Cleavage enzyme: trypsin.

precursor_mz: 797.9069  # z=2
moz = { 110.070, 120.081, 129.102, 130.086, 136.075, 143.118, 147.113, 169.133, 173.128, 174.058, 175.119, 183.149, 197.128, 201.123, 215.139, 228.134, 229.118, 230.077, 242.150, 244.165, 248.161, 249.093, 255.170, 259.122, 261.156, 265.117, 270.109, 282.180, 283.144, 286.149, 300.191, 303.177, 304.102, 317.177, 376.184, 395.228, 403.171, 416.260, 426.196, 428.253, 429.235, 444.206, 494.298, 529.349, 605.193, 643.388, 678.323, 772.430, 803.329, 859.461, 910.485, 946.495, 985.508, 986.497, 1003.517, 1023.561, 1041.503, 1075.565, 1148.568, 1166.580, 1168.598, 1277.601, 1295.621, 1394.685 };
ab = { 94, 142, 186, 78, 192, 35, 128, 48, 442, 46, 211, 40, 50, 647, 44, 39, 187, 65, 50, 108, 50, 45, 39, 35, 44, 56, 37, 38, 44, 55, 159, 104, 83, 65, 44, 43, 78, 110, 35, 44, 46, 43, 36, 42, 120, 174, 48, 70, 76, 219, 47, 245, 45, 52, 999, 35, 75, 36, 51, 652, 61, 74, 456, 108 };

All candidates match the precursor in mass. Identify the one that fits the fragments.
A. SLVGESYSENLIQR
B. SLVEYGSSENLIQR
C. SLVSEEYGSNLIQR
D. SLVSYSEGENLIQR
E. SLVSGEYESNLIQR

B, SLVEYGSSENLIQR. Matching b and y ions: 11 for A, 15 for B, 9 for C, 10 for D and 10 for E.

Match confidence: 99%
Peak assignments: 136.075 imm Y | 173.128 a2 | 175.119 y1 | 201.123 b2 | 228.134 int(NL) | 229.118 int(VE) | 242.150 int(IQ) | 282.180 b3-H2O | 286.149 y2-NH3 | 300.191 b3 | 303.177 y2 | 416.260 y3 | 429.235 b4 | 444.206 int(SENL) | 529.349 y4 | 643.388 y5 | 772.430 y6 | 859.461 y7 | 946.495 y8 | 985.508 y9-H2O | 986.497 y9-NH3 | 1003.517 y9 | 1148.568 y10-H2O | 1166.580 y10 | 1277.601 y11-H2O | 1295.621 y11 | 1394.685 y12